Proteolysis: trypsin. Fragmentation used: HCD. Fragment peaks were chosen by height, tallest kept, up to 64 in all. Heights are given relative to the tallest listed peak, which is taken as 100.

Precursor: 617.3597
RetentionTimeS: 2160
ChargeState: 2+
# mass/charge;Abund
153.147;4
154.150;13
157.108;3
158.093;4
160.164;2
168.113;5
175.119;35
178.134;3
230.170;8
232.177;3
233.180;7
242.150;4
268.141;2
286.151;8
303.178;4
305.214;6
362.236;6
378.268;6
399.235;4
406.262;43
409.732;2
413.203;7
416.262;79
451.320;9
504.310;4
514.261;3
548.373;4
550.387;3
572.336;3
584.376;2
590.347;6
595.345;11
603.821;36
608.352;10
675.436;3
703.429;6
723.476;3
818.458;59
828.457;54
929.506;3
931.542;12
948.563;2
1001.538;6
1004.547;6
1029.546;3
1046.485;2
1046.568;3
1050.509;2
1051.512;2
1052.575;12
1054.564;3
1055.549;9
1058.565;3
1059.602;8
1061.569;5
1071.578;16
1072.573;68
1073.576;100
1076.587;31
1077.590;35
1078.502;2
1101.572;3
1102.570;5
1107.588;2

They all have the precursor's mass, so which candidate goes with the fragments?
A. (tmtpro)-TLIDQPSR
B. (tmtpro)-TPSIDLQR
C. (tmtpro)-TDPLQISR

(tmtpro)-TPSIDLQR, option B. The b and y ions that match come to 4 for A, 10 for B and 4 for C.

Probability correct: 0.98
Interpreted peaks: 416.262 (y_3); 818.458 (b_5); 828.457 (y_7); 406.262 (b_1); 175.119 (y_1); 931.542 (b_6); 608.352 (parent-H2O++); 1059.602 (b_7); 286.151 (y_2-NH3); 413.203 (internal PSID); 378.268 (a_1); 703.429 (b_4); 305.214 (cleaved tag); 590.347 (b_3); 158.093 (y_1-NH3); 242.150 (internal LQ); 303.178 (y_2); 399.235 (y_3-NH3); 572.336 (b_3-H2O); 157.108 (y_1-H2O); 514.261 (y_4-NH3); 675.436 (a_4)